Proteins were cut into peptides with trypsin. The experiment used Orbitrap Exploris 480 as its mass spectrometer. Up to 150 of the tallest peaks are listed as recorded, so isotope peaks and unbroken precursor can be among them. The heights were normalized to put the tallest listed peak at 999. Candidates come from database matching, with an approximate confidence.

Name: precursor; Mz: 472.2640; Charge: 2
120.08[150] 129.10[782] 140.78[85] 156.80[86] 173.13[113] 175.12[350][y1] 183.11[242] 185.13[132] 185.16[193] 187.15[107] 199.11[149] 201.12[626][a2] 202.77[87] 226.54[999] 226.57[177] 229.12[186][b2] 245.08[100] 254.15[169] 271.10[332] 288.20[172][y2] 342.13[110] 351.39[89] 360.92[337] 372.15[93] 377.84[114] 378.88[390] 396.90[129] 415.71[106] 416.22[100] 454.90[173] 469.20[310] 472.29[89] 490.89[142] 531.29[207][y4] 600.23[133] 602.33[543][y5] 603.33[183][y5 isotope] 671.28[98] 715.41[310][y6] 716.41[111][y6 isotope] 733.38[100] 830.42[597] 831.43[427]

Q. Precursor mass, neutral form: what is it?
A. By the relation M = (m/z − 1.00728) × 2, M is 942.513 Da.

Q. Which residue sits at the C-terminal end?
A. Arginine (R)

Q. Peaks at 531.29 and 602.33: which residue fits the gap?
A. The spacing of 71.04 matches alanine (A), whose residue mass is 71.04.

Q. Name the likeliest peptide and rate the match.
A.
* EVIANELR, 99%

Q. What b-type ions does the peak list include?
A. b2.

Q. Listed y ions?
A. y1, y2, y4, y5 and y6.